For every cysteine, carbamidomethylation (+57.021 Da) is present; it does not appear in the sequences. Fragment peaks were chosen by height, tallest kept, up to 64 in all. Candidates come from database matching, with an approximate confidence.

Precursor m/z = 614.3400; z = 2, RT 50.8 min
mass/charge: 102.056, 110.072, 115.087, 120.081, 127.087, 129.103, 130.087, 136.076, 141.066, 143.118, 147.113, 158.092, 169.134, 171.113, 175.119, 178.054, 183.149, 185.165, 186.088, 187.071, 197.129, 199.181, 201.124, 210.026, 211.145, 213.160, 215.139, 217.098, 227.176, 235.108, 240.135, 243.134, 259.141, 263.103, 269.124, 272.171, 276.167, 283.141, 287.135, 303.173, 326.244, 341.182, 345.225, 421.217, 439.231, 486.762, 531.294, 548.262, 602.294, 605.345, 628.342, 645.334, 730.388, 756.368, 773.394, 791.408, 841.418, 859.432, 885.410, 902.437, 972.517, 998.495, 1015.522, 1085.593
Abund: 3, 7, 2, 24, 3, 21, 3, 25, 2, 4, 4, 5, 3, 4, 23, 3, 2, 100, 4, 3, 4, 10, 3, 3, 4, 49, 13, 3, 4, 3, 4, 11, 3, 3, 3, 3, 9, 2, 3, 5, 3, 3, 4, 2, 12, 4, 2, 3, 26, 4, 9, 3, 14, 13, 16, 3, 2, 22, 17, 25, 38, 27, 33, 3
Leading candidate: [Carbamyl]-VIIEKYYTR [confident]
Calculated monoisotopic mass: 1226.6659 Da; Share of listed intensity explained: 29%; Bonds covered: 8 of 8; Protein match: Small ribosomal subunit protein eS17 (RPS17, P08708)
Fragment ions:
* 175.119 = y1
* 276.167 = y2
* 439.231 = y3
* 602.294 = y4
* 730.388 = y5
* 859.432 = y6
* 972.517 = y7
* 486.762 = y7++
* 1085.593 = y8
* 158.092 = y1-NH3
* 259.141 = y2-NH3
* 421.217 = y3-H2O
* 841.418 = y6-H2O
* 115.087 = a1
* 102.056 = imm. E
* 136.076 = imm. Y

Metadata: The sample analysed here came from Homo sapiens. Digestion protease: trypsin. Spectra were acquired by HCD fragmentation.